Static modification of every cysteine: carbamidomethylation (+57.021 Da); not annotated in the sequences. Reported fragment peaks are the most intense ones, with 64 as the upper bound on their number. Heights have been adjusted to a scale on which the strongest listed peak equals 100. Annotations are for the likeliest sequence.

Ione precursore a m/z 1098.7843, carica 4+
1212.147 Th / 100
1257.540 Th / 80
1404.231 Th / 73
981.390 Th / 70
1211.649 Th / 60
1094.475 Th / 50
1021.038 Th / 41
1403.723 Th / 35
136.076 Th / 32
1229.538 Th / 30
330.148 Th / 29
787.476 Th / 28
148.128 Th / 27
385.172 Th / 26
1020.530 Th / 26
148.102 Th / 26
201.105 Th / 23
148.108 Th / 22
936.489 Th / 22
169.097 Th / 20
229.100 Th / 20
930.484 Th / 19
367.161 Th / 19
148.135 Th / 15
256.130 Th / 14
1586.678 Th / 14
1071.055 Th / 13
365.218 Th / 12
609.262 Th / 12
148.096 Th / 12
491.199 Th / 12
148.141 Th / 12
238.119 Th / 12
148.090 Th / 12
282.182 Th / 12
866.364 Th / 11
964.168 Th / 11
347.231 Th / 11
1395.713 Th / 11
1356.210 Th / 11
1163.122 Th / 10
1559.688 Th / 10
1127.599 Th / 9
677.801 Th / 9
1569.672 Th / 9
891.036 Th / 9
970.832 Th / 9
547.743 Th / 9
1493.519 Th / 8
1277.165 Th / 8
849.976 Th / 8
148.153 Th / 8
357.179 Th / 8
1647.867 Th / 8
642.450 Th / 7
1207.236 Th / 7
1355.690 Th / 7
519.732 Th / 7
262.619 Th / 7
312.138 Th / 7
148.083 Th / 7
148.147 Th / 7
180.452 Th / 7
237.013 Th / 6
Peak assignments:
347.231: y3 +SLK
787.476: y7
849.976: y15(2+)
1020.530: y18(2+) +PDE
1071.055: y19(2+) +T
1127.599: y20(2+) +L
1163.122: y21(2+) +A
1211.649: y22(2+) +P
1403.723: y26(2+)
609.262: b5
866.364: b7 +QE
981.390: b8 +D
491.199: b8(2+)
1094.475: b9 +I
547.743: b9(2+)
1257.540: b10 +Y
677.801: b11(2+) +P
1586.678: b13 +MT
1229.538: a10
238.119: int TPG-H2O
256.130: int TPG
282.182: int PAL
312.138: int PMT-H2O
330.148: int PMT
357.179: int TPGT
385.172: int PGTE
136.076: immonium Y
1021.038: y18(2+) isotope
1212.147: y22(2+) isotope
1404.231: y26(2+) isotope
Putative IDs: {"RSDSYQEDIYPMTPGTEPALTPDEWLGGINRDPVLMSLK": "90%"}
Molecular formula: C193H299N49O64S2 | Calculated mass: 4391.1090 Da | Error: -0.2 ppm | Intensity explained: 67% | Cleavages seen: 15 of 38 | Protein match: Coronin-2B (CORO2B, Q9UQ03) | Stretches of unproven order: R1-Y5, Q6-E7, M12-T13, P14-E17, P22-E24, W25-D32, P33-M36, S37-K39

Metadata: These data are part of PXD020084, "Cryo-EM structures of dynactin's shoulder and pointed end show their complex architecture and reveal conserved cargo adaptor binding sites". The sample was sourced from Homo sapiens. Sample details: run type: fraction series; material: purified dynactin complex from brain; treatment: BS3 crosslinking; dose: 1.5 mM BS3; time: 2 hours crosslinking at 4 °C; extract: strong cation exchange crosslink enrichment; fraction: SCX fractions 16-17. Proteins were proteolysed with trypsin. MS used: Orbitrap Fusion Lumos.